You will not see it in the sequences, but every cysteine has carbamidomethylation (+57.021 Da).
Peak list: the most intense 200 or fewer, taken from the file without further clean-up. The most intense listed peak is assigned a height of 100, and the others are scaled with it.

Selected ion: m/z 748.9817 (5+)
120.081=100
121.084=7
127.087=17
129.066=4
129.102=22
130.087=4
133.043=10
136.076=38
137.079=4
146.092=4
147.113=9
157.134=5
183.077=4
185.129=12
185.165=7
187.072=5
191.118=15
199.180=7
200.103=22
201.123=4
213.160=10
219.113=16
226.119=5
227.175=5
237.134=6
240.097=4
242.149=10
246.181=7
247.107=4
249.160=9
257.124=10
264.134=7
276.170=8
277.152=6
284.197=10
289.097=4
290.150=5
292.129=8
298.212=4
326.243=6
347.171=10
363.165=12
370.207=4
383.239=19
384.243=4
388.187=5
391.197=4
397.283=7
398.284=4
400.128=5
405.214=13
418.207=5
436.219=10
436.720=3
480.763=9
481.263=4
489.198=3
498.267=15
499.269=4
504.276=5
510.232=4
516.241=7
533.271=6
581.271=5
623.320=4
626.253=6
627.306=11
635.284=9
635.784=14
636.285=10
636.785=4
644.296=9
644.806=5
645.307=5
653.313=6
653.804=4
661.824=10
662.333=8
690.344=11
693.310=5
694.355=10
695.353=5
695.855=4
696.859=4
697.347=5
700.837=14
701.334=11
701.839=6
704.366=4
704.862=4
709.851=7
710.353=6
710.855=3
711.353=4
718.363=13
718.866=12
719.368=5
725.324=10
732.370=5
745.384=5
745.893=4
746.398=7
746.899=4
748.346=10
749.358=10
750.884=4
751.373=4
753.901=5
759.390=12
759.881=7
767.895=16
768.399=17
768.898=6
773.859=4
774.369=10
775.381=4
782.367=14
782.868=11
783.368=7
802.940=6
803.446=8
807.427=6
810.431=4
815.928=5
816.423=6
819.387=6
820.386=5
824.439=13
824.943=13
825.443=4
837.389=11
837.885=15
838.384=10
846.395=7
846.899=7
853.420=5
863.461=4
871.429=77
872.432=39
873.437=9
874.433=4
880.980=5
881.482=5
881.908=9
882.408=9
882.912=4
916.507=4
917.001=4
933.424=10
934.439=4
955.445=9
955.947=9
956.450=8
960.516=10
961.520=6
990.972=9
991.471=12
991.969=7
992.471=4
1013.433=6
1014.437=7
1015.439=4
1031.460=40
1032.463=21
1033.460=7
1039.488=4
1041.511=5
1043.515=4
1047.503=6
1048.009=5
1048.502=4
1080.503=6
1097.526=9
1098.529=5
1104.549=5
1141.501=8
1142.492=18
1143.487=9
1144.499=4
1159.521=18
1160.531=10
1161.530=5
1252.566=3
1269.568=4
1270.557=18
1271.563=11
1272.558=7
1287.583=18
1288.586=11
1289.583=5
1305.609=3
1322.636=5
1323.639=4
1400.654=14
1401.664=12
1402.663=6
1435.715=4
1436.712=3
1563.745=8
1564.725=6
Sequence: FKDLGEENFK(carb)ALVLIAFAQYLQQCPFEDHVK - strong
Intensity explained: 83%
From protein: Albumin (ALB, P02768)
Location: 35-65
Neutral mass: 3739.872 Da
What each peak is: imm F at 120.081, imm F+i at 121.084, y1-H2O at 129.102, y1-NH3 at 130.087, imm C(cam) at 133.043, imm Y at 136.076, imm Y+i at 137.079, y1 at 147.113, int AL-CO at 157.134, int AL at 185.129, int LV-CO at 185.165, int GE at 187.072, int AF-CO at 191.118, int LI-CO at 199.180, int AQ at 200.103, int LV at 213.160, int AF at 219.113, int LI at 227.175, int HV at 237.134, int LQ at 242.149, y2 at 246.181, int YL-CO at 249.160, int QQ at 257.124, int QY-CO at 264.134, b2 at 276.170, int YL at 277.152, int ALV at 284.197, int QC at 289.097, int AFA at 290.150, int QY at 292.129, int LIA at 298.212, int LVL at 326.243, int FAQ at 347.171, int AQY at 363.165, int LQQ at 370.207, y3 at 383.239, y3+i at 384.243, b3 at 391.197, int ALVL at 397.283, int ALVL+i at 398.284, int QYL at 405.214, int AFAQ at 418.207, y7(2+) at 436.219, y7(2+)+i at 436.720, int PFED at 489.198, y4 at 498.267, y4+i at 499.269, b4 at 504.276, int FAQY at 510.232, y8(2+) at 516.241, int QYLQ at 533.271, int PFEDH at 626.253, y5 at 627.306, y10-H2O(2+) at 635.284, y10-NH3(2+) at 635.784, y10-NH3(2+)+i at 636.285, y10-NH3(2+)+2i at 636.785, y10(2+) at 644.296, b11-NH3(2+) at 653.313, b11(2+) at 661.824, b6 at 690.344, y11(2+) at 700.837, y11(2+)+i at 701.334, y11(2+)+2i at 701.839, b12-NH3(2+) at 709.851, b12-NH3(2+)+i at 710.353, b12-NH3(2+)+2i at 710.855, b12-NH3(2+)+3i at 711.353, b12(2+) at 718.363, b12(2+)+i at 718.866, b12(2+)+2i at 719.368, int PFEDHV at 725.324, precursor-H2O(5+) at 745.384, b13-NH3(2+) at 759.390, b13(2+) at 767.895, b13(2+)+i at 768.399, b13(2+)+2i at 768.898, y12-NH3(2+) at 773.859, y6 at 774.369, y12(2+) at 782.367, y12(2+)+i at 782.868, y12(2+)+2i at 783.368, b14-NH3(2+) at 815.928, b14-NH3(2+)+i at 816.423, b7 at 819.387, b7+i at 820.386, b14(2+) at 824.439, b14(2+)+i at 824.943, b14(2+)+2i at 825.443, y13-H2O(2+) at 837.389, y13-NH3(2+) at 837.885, y13-NH3(2+)+i at 838.384, y13(2+) at 846.395, y13(2+)+i at 846.899, y7-H2O at 853.420, y7 at 871.429, y7+i at 872.432, y7+2i at 873.437, b15(2+) at 880.980, b15(2+)+i at 881.482, y14(2+) at 881.908, y14(2+)+i at 882.408, y14(2+)+2i at 882.912, b16(2+) at 916.507, b16(2+)+i at 917.001, b8 at 933.424, y15(2+) at 955.445, y15(2+)+i at 955.947, y15(2+)+2i at 956.450, y16(2+) at 990.972, y16(2+)+i at 991.471, y16(2+)+2i at 991.969, y16(2+)+3i at 992.471, y8-H2O at 1013.433, y8-NH3 at 1014.437, y8-NH3+i at 1015.439, y8 at 1031.460, y8+i at 1032.463, y8+2i at 1033.460, y17(2+) at 1047.503, y17(2+)+i at 1048.009, y17(2+)+2i at 1048.502, b9 at 1080.503, y9-H2O at 1141.501, y9-NH3 at 1142.492, y9-NH3+i at 1143.487, y9-NH3+2i at 1144.499, y9 at 1159.521, y9+i at 1160.531, y9+2i at 1161.530, y10-H2O at 1269.568, y10-NH3 at 1270.557, y10-NH3+i at 1271.563, y10-NH3+2i at 1272.558, y10 at 1287.583, y10+i at 1288.586, y10+2i at 1289.583, b11-NH3 at 1305.609, b11 at 1322.636, b11+i at 1323.639, y11 at 1400.654, y11+i at 1401.664, y11+2i at 1402.663, b12 at 1435.715, b12+i at 1436.712, y12 at 1563.745

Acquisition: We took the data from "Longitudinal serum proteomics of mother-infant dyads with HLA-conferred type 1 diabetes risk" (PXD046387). Sampled organism(s): Homo sapiens. Sample conditions: material: cord blood serum; clinical group: HLA-conferred type 1 diabetes risk; time: birth. Proteolytic enzyme: trypsin. Measured on Q Exactive HF (HCD).